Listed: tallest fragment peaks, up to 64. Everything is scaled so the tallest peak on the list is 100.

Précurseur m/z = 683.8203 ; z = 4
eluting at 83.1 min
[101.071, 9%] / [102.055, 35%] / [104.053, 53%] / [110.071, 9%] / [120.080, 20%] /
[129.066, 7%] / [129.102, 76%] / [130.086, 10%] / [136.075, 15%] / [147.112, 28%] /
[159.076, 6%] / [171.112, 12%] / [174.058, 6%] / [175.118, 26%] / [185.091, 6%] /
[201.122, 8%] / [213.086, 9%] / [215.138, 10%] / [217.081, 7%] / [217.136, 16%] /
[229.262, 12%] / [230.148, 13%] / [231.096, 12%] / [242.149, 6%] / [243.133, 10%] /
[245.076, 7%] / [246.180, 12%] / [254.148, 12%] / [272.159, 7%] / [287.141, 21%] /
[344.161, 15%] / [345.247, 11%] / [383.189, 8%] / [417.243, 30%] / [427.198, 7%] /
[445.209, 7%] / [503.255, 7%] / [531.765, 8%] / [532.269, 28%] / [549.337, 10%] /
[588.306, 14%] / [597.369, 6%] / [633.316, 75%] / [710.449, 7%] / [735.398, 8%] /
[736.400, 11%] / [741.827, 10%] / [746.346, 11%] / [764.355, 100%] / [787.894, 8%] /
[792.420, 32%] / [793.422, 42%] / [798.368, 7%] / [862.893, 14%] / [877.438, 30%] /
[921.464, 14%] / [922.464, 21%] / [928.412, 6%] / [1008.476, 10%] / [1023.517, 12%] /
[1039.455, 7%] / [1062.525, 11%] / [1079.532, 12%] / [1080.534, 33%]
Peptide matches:
  TKYDEETTAKADEIEMIMTDLER	99%
Modified residues: none | Monoisotopic mass: 2731.2568 Da | Bonds covered: 11 of 22 | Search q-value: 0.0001 | From protein: Homeobox protein cut-like 1 (CUX1, P39880) | Protein positions: 216-238 | Species: Homo sapiens | Precursor neutral mass: 2731.252 Da | Residues whose order the peaks leave open: T1-K2, Y3-A9, K10-E13, L21-E22
Labelled peaks: y1 +R = 175.12, y3 +LE = 417.24, y4 +D = 532.27, y5 +T = 633.32, y6 +M = 764.36, y7 +I = 877.44, y8 +M = 1008.48, b2 +TK = 230.15, b9 = 1039.46, b13++ = 741.83, b14++ +I = 798.37, b15++ +E = 862.89, b16++ +M = 928.41, y6-H2O = 746.35, internal ET-H2O = 213.09, internal EI-CO = 215.14, internal TD = 217.08, internal ET = 231.10, internal EI = 243.13, internal DE = 245.08, immonium E = 102.06, immonium M = 104.05, immonium Y = 136.08

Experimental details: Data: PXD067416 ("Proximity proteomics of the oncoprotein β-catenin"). Sample source (organism): Homo sapiens. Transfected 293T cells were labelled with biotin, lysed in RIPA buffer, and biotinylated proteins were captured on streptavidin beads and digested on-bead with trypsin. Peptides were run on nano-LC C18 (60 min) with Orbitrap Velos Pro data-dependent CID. The sample: strain: HEK293T; material: cells, streptavidin pull-down of biotinylated proteins; treatment: biotin; dose: 500 µM biotin; time: 3 h biotin labelling; medium: DMEM with 10% fetal bovine serum. enzyme=trypsin. Instrument: LTQ Orbitrap Velos; fragmentation: HCD.